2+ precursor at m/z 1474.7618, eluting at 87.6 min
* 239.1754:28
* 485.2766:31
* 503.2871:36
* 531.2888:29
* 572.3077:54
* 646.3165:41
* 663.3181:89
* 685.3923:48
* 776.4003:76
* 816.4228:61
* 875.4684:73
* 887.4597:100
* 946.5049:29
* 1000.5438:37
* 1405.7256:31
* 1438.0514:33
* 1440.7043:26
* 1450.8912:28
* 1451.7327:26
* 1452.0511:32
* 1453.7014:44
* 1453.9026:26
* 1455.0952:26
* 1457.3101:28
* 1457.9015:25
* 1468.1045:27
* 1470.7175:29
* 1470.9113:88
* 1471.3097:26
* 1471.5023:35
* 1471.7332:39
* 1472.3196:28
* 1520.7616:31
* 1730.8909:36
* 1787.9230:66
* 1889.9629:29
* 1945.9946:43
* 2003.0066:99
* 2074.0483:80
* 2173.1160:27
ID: [Delta:H(2)C(2)]-IVTYC[Carbamidomethyl]LVAGGTGPLDEYLIAGIDEINR - 0.90
PTMs: an acetaldehyde adduct on the N-terminus and carbamidomethylation on C5; Calculated mass: 2947.5001 Da; Bonds covered: 16 of 26; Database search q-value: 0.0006; Organism: Synechocystis sp.; Order not shown by the fragments: I1-V2, T3-Y4, G10-T11, P13-L14, E16-L18, G21-I22, E24-R27
Peak labels: 239.1754 -> b(2), 485.2766 -> b(4)-H2O, 503.2871 -> b(4), 531.2888 -> y(4), 646.3165 -> y(5), 663.3181 -> b(5), 776.4003 -> b(6), 816.4228 -> y(7), 875.4684 -> b(7), 887.4597 -> y(8), 946.5049 -> b(8), 1000.5438 -> y(9), 1405.7256 -> y(12), 1520.7616 -> y(13), 1730.8909 -> y(15), 1787.9230 -> y(16), 1945.9946 -> y(18), 2003.0066 -> y(19), 2074.0483 -> y(20), 2173.1160 -> y(21)

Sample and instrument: Species sampled: Synechocystis sp. PCC 6803 substr. GT-I. The proteins were cleaved with trypsin. Mass spectrometer: Q Exactive HF. Fragmentation method: HCD.